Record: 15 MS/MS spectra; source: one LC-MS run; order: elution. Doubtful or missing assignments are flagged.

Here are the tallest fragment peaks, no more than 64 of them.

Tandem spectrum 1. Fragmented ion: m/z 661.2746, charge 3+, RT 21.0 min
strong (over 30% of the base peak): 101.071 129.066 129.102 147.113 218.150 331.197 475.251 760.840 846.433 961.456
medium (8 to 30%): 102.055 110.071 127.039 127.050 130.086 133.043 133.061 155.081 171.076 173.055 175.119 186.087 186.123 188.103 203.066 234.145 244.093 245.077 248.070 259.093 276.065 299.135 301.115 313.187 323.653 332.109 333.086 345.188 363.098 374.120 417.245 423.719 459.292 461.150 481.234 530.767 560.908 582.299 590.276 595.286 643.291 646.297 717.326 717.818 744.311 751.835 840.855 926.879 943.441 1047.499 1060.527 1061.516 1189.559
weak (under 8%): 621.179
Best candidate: GAGDC(+57.02)SDEEVDGKADGAEAK selected as M+1 - 99%
Modifications: carbamidomethylation on C5 | Formula: C76H121N23O37S | Cleavages seen: 13 of 19
Peak labels: 101.071 is a2, 102.055 is immonium E, 129.066 is b2, 129.102 is y1-H2O, 130.086 is y1-NH3, 133.043 is immonium C(cam), 147.113 is y1, 173.055 is int GD, 186.087 is b3, 186.123 is int GK, 203.066 is int SD, 218.150 is y2, 244.093 is int AGD, 245.077 is int DE, 248.070 is int C(+57.02)S, 259.093 is int EE, 276.065 is int DC(+57.02), 301.115 is b4, 332.109 is int SDE, 333.086 is int GDC(+57.02), 363.098 is int DC(+57.02)S, 374.120 is int DEE, 423.719 is y9^2, 461.150 is int SDEE, 475.251 is y5, 481.234 is y10^2, 530.767 is y11^2, 590.276 is y6, 595.286 is y12^2, 717.326 is y14^2, 751.835 is y15-H2O^2, 760.840 is y15^2, 840.855 is y16^2, 846.433 is y9, 926.879 is y18^2, 943.441 is y10-H2O, 961.456 is y10, 1060.527 is y11, 1189.559 is y12

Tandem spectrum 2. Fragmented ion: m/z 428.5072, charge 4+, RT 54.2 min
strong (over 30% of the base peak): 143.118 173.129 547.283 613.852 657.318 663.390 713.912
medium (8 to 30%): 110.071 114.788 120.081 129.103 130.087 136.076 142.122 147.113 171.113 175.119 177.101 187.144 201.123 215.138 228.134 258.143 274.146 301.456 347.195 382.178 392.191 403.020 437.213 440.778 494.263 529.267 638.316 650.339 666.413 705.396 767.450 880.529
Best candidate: AVITVQRPGKIPTSSR selected as M+1 - 90%
Modifications: none | Formula: C74H132N24O22 | Cleavages seen: 6 of 15
Peak labels: 143.118 is a2, 171.113 is b2, 175.119 is y1, 274.146 is y5^2, 547.283 is y5, 613.852 is y11^2, 663.390 is y12^2, 705.396 is y13-NH3^2, 713.912 is y13^2

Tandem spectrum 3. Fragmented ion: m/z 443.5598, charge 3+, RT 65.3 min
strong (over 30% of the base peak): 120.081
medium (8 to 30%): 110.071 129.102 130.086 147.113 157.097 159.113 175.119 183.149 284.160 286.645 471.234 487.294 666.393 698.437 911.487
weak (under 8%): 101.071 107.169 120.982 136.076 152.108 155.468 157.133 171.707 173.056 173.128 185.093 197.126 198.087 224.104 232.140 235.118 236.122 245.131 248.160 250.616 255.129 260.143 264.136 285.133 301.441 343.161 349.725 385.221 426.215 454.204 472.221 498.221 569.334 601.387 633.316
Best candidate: DGFPSGTPALHTK selected as M+1 - 99%
Modifications: none | Formula: C59H90N16O19 | Cleavages seen: 7 of 12
Peak labels: 110.071 is immonium H, 120.081 is immonium F, 129.102 is y1-H2O, 130.086 is y1-NH3, 147.113 is y1, 157.097 is int PS-CO, 173.056 is b2, 185.093 is int PS, 248.160 is y2, 343.161 is int PSGT, 385.221 is y3, 569.334 is y5, 666.393 is y6, 911.487 is y9

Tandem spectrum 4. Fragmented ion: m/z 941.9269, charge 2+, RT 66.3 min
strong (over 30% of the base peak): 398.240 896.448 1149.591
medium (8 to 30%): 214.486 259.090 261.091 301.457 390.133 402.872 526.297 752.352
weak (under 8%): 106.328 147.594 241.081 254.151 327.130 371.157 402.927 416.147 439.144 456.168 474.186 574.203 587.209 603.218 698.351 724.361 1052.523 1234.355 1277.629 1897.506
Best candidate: MEEESGAPGVPTGN(+0.98)GAPGPK - 90%
Modifications: deamidation on N14 | Formula: C78H123N21O31S | Cleavages seen: 7 of 19
Peak labels: 254.151 is int PGV, 261.091 is b2, 371.157 is int PTGN(+0.98), 390.133 is b3, 398.240 is y4, 526.297 is y6, 698.351 is y8, 896.448 is y10, 1149.591 is y13

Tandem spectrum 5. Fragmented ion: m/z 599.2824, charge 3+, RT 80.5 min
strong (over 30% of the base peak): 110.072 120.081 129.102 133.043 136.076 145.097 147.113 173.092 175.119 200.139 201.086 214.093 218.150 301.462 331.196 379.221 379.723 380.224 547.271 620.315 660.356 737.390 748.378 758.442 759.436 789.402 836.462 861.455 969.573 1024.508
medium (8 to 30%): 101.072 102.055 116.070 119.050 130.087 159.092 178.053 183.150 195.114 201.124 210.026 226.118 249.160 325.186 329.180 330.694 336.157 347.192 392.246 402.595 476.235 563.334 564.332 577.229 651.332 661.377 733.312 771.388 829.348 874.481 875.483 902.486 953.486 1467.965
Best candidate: KM(+15.99)EDGVGC(+57.02)LELAEEAK selected as M+1 - 99%
Modifications: oxidation on M2 and carbamidomethylation on C8 | Formula: C73H123N19O29S2 | Cleavages seen: 10 of 15
Peak labels: 102.055 is immonium E, 129.102 is y1-H2O, 130.087 is y1-NH3, 133.043 is immonium C(cam), 147.113 is y1, 200.139 is y2-H2O, 201.124 is y2-NH3, 218.150 is y2, 329.180 is y3-H2O, 347.192 is y3, 476.235 is y4, 547.271 is y5, 577.229 is b5, 660.356 is y6, 733.312 is b7, 771.388 is y7-H2O, 789.402 is y7, 829.348 is b8-CH4SO, 902.486 is y8

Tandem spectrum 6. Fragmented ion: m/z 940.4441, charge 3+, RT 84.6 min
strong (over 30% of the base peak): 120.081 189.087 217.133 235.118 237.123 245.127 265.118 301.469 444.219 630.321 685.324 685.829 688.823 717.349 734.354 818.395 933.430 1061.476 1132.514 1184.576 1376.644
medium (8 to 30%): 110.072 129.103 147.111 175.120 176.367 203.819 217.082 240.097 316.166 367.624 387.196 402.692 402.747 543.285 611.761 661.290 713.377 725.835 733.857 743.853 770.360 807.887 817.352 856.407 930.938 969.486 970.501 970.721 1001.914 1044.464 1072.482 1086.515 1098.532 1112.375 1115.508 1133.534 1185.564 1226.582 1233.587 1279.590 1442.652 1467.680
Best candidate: SEPVKEEGSELEQPFAQDTSSVGPDR selected as M+1 - 99%
Modifications: none | Formula: C118H184N32O48 | Cleavages seen: 16 of 25
Peak labels: 120.081 is immonium F, 175.120 is y1, 189.087 is a2, 217.082 is b2, 217.133 is int PF-CO, 245.127 is int PF, 316.166 is int PFA, 387.196 is y3, 444.219 is y4, 543.285 is y5, 630.321 is y6, 688.823 is y13^2, 717.349 is y7, 743.853 is y14-H2O^2, 770.360 is b14^2, 818.395 is y8, 856.407 is b8, 933.430 is y9, 1044.464 is y10-NH3, 1061.476 is y10, 1072.482 is b10, 1115.508 is y11-NH3, 1132.514 is y11, 1185.564 is b11, 1279.590 is y12, 1376.644 is y13, 1442.652 is b13

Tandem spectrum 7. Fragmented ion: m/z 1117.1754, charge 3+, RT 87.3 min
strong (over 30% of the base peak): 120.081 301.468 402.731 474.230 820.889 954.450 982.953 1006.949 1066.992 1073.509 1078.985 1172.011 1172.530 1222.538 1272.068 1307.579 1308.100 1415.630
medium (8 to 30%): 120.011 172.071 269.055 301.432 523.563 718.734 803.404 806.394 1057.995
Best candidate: VGFSQSEAVTGEGSPSPEEEEEEGGGEGVLGRR selected as M+1 - 60%
Peak labels: 120.081 is immonium F, 172.071 is int GGG, 1006.949 is y19^2, 1078.985 is y21^2, 1172.011 is y23^2, 1222.538 is y24^2, 1272.068 is y25^2, 1307.579 is y26^2, 1415.630 is y28^2

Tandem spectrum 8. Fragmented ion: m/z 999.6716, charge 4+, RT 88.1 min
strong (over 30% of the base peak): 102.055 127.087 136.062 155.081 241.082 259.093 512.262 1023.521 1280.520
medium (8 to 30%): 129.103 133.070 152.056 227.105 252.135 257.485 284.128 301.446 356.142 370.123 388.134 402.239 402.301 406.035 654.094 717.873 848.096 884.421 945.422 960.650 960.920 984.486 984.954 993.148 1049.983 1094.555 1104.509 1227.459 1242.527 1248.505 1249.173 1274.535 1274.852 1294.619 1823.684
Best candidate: GPPPEEEEEEEEEEEEEEATKEDAEAPGIRDHESL selected as M+2 - 60%
Peak labels: 102.055 is immonium E, 127.087 is a2, 155.081 is b2, 241.082 is int EE-H2O, 252.135 is b3, 259.093 is int EE, 356.142 is int PEE, 370.123 is int EEE-H2O, 388.134 is int EEE, 512.262 is y9^2, 884.421 is y16^2, 960.650 is y33^4, 984.486 is y18^2, 1023.521 is y9, 1094.555 is y10, 1104.509 is y20-H2O^2, 1280.520 is y33^3, 1294.619 is y12

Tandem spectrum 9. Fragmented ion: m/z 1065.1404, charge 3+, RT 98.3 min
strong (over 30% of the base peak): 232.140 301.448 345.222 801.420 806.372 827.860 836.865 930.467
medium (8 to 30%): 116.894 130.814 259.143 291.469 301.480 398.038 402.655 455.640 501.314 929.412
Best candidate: VGFSQSEAVTGEGSPSPEEEEEEGGGEGVLGR selected as M+1 - 60%
Peak labels: 232.140 is y2, 345.222 is y3, 501.314 is y5, 801.420 is y9, 806.372 is b8, 827.860 is y16-H2O^2, 836.865 is y16^2, 930.467 is y10

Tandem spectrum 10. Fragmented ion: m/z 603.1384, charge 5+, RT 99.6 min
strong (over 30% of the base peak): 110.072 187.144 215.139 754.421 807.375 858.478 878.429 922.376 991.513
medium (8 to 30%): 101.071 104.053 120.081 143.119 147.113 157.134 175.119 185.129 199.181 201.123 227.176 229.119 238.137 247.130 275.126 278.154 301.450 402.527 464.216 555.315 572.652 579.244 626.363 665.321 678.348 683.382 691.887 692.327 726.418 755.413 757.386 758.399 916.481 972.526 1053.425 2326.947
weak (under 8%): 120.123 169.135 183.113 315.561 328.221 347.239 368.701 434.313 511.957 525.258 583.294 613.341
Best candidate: LLEAQIATGGIIDPVHSHRVPVAVAYQR selected as M+1 - 90%
Modifications: none | Formula: C135H220N40O38 | Cleavages seen: 7 of 27
Peak labels: 101.071 is immonium Q, 110.072 is immonium H, 175.119 is y1, 199.181 is a2, 227.176 is b2, 328.221 is a3, 555.315 is b5, 572.652 is y15^3, 683.382 is y12-NH3^2, 691.887 is y12^2, 858.478 is b17^2, 972.526 is y17^2

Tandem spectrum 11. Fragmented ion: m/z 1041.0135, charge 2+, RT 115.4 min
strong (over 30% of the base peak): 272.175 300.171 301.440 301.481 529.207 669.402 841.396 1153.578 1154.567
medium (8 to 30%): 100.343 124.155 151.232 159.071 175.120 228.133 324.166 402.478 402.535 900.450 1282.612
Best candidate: WIVPGGGMEPEEEPGVAAVR selected as M+1 - 90%
Modifications: none | Formula: C92H142N24O29S | Cleavages seen: 6 of 19
Peak labels: 175.120 is y1, 228.133 is int GVA, 272.175 is a2, 300.171 is b2, 529.207 is int PGGGME, 669.402 is y7, 841.396 is y17^2, 1153.578 is y11, 1282.612 is y12

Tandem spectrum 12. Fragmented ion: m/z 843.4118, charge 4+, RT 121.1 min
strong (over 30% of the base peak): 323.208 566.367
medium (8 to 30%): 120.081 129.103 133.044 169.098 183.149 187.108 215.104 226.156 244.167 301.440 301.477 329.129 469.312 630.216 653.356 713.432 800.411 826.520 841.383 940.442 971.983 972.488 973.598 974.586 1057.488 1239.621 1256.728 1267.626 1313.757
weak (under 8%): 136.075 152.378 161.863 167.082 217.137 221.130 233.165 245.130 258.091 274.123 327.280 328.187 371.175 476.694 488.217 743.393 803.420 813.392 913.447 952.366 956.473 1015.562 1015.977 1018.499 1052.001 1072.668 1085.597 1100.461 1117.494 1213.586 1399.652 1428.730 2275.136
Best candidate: VDLC(+57.02)VGRPC(+57.02)PIC(+57.02)PAC(+57.02)EGN(+0.98)GPSVFIFPPKPK selected as M+1 - 90%
Modifications: carbamidomethylation on C4, carbamidomethylation on C9, carbamidomethylation on C12, carbamidomethylation on C15 and deamidation on N18 | Formula: C149H233N39O42S4 | Cleavages seen: 16 of 29
Peak labels: 120.081 is immonium F, 129.103 is y1-H2O, 133.044 is immonium C(cam), 169.098 is int PA, 187.108 is a2, 215.104 is b2, 226.156 is y2-H2O, 244.167 is y2, 245.130 is int FP, 258.091 is int PC(+57.02), 274.123 is int LC(+57.02), 323.208 is int PPK, 328.187 is b3, 329.129 is int C(+57.02)PA, 371.175 is int C(+57.02)PI, 469.312 is y4, 488.217 is b4, 566.367 is y5, 630.216 is int PAC(+57.02)EGN(+0.98), 713.432 is y6, 800.411 is b7, 826.520 is y7, 971.983 is y18^2, 972.488 is y18^2+i, 973.598 is y8, 1052.001 is y19^2, 1057.488 is b9, 1072.668 is y9, 1256.728 is y11, 1267.626 is b11, 1313.757 is y12

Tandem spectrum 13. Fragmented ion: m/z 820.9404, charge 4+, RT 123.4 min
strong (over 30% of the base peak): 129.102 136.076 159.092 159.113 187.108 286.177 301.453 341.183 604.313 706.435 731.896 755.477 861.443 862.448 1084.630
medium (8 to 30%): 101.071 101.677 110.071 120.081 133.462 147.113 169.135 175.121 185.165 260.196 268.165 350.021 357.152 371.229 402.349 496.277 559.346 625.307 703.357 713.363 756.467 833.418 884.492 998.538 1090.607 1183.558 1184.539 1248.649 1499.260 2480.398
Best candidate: SVVLMSHLGRPDGIPMPDKYSLEPVAVELK selected as M+3 - 90%
Modifications: none | Formula: C147H241N37O43S2 | Cleavages seen: 7 of 29
Peak labels: 110.071 is immonium H, 129.102 is y1-H2O, 136.076 is immonium Y, 147.113 is y1, 159.113 is a2, 187.108 is b2, 260.196 is y2, 268.165 is b3-H2O, 286.177 is b3, 341.183 is int PDK, 371.229 is y3-H2O, 496.277 is int PVAVE, 559.346 is y5, 731.896 is b14^2, 1084.630 is y10

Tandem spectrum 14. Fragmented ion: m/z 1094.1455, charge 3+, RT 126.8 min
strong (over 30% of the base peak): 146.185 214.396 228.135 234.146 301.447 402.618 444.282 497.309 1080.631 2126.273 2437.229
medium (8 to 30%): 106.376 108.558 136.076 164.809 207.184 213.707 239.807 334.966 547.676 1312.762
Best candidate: GGLVGLVDYPDDDEDDDEDEDKEDALPLSK selected as M+2 - 60%
Peak labels: 136.076 is immonium Y, 228.135 is b3, 234.146 is y2, 444.282 is y4, 497.309 is b6

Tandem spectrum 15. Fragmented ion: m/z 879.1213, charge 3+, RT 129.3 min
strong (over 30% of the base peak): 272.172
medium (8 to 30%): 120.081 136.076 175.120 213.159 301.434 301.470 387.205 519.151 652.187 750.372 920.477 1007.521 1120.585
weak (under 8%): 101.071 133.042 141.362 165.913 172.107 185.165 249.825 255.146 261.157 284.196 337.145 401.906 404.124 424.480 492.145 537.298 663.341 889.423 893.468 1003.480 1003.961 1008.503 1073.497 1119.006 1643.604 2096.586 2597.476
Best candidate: VLAAGGLGQGSGSGQSSVLSGISLYDPR selected as M+2 - 85%
Modifications: none | Formula: C112H185N33O40 | Cleavages seen: 10 of 27
Peak labels: 101.071 is immonium Q, 136.076 is immonium Y, 175.120 is y1, 185.165 is a2, 213.159 is b2, 255.146 is y2-NH3, 272.172 is y2, 284.196 is b3, 387.205 is y3, 663.341 is y5, 750.372 is y6, 893.468 is b11-H2O, 920.477 is y8, 1007.521 is y9, 1120.585 is y10

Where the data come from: The sample was obtained from Sus scrofa domesticus. Digested with trypsin. Run on Q Exactive HF, fragmented with HCD.